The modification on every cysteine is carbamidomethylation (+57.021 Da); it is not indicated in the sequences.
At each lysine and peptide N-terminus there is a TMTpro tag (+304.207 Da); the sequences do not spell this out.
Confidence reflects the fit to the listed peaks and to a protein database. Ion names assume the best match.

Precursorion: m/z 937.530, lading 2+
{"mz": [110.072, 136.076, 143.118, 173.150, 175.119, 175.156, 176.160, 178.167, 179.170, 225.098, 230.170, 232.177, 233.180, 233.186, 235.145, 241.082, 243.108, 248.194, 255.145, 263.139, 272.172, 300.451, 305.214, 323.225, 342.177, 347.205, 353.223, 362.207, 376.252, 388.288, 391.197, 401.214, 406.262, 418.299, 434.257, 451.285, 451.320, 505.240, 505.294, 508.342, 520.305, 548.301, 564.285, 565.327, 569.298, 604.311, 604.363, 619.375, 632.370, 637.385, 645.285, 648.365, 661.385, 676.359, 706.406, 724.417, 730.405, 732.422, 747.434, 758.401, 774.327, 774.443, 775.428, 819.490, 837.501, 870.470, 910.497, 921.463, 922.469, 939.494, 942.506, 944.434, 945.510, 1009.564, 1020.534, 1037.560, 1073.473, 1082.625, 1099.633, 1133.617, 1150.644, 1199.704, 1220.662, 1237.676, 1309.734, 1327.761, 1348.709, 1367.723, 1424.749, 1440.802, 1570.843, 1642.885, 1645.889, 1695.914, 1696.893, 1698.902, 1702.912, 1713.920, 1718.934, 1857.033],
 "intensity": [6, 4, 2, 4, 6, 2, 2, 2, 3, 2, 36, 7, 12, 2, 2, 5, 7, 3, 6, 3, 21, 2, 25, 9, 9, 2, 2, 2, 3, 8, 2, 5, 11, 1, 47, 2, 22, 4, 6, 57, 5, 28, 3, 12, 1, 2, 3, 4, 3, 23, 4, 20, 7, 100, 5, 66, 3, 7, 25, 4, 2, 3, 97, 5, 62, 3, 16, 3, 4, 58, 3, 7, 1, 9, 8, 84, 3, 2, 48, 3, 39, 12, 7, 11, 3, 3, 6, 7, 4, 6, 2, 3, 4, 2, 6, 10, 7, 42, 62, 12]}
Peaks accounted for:
136.076,imm. Y
235.145,int(VY-CO)
243.108,int(NQ)
263.139,int(VY)
305.214,whole tag
342.177,int(NQV)
362.207,int(VYV)
391.197,int(QVY)
406.262,a1
434.257,b1
451.320,y1
505.240,int(NQVY)
508.342,y2
520.305,a2
548.301,b2
619.375,y3-H2O
637.385,y3
648.365,a3
676.359,b3
706.406,y4-H2O
724.417,y4
747.434,a4
758.401,b4-NH3
775.428,b4
819.490,y5-H2O
837.501,y5
921.463,b5-NH3
1009.564,a6
1020.534,b6-NH3
1037.560,b6
1099.633,y7
1133.617,b7-NH3
1150.644,b7
1237.676,b8
1309.734,y9-NH3
1348.709,b9-H2O
1440.802,y10
Candidate sequences: {"ENQVYVLSEGK": 0.99}
Calculated monoisotopic mass: 1873.0442 Da | Intensity explained: 64% | Cleavages seen: 9 of 10 | Protein: Cardiomyopathy-associated protein 5 (CMYA5, Q8N3K9) | Residues: 2542-2552 | Residues the ladder does not order: Y5-V6

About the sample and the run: The sample was obtained from Homo sapiens. Digested with trypsin. Note that the instrument was Q Exactive HF-X. Note that fragments of known charge are reported as if singly charged.